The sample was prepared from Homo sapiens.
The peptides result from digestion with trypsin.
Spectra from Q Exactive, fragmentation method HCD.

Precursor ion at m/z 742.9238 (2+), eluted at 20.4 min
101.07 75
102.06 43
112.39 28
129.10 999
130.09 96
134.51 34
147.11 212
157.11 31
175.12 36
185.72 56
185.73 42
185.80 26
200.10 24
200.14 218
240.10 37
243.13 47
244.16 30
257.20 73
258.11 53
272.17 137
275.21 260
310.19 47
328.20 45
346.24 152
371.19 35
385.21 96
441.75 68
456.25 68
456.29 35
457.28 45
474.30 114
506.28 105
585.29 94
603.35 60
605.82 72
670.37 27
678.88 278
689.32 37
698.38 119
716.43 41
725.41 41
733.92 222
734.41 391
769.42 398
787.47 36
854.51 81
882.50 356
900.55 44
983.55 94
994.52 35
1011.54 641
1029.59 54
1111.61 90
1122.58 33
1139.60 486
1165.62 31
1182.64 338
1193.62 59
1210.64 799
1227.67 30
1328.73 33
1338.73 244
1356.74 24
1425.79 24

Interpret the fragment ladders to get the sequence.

The precursor ion at m/z 742.9238 carries charge 2+, so its neutral mass is 1483.833 Da.

y-ion ladder, read starting at the C-terminus, from H2O plus a proton (19.018):
y1 147.11: +128.09 = K
y2 275.21: +128.10 = K
y3 346.24: +71.03 = A
y4 474.30: +128.06 = Q
y5 603.35: +129.05 = E
y6 716.43: +113.08 = L/I
y7 787.47: +71.04 = A
y8 900.55: +113.08 = L/I
y9 1029.59: +129.04 = E
y(n) 1328.73: +299.14 = a gap (residues unknown)
The gap from the last y ion to the whole peptide (MH+) is 156.11, which corresponds to R

b series, read from the N-terminus, starting from a proton (1.007):
b(n) 456.25: +455.24 = a gap (residues unknown)
b(n) 585.29: +129.04 = E
b(n) 698.38: +113.09 = L/I
b(n) 769.42: +71.04 = A
b(n) 882.50: +113.08 = L/I
b(n) 1011.54: +129.04 = E
b(n) 1139.60: +128.06 = Q
b(n) 1210.64: +71.04 = A
b(n) 1338.73: +128.09 = K
From the end of the b ladder to the whole peptide (MH+, less water): 128.10 = K

These singly charged ions give only part of the sequence: R[299.14]ELALEQAKK. L is written for L/I.

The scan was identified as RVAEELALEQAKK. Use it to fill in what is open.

The gap of 299.14 is VAE, calculated 299.148.
Its calculated mass is 1483.836 Da, and the precursor gives 1483.833.

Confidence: high
Interpreted peaks:
101.07	imm(Q)
102.06	imm(E)
129.10	y1-H2O
130.09	y1-NH3
147.11	y1
200.10	int QA
200.14	int AK
240.10	int EQ-H2O
243.13	int EL
257.20	y2-H2O
258.11	int EQ
275.21	y2
310.19	b3-NH3
328.20	int QAK
346.24	y3
371.19	int LEQ
385.21	b7++
441.75	b8++
456.25	b4
456.29	y4-H2O
457.28	y4-NH3
474.30	y4
506.28	b9++
585.29	b5
603.35	y5
605.82	b11++
698.38	b6
716.43	y6
733.92	precursor-H2O++
734.41	precursor-NH3++
769.42	b7
787.47	y7
854.51	a8
882.50	b8
900.55	y8
983.55	a9
994.52	b9-NH3
1011.54	b9
1029.59	y9
1111.61	a10
1122.58	b10-NH3
1139.60	b10
1182.64	a11
1193.62	b11-NH3
1210.64	b11
1328.73	y12
1338.73	b12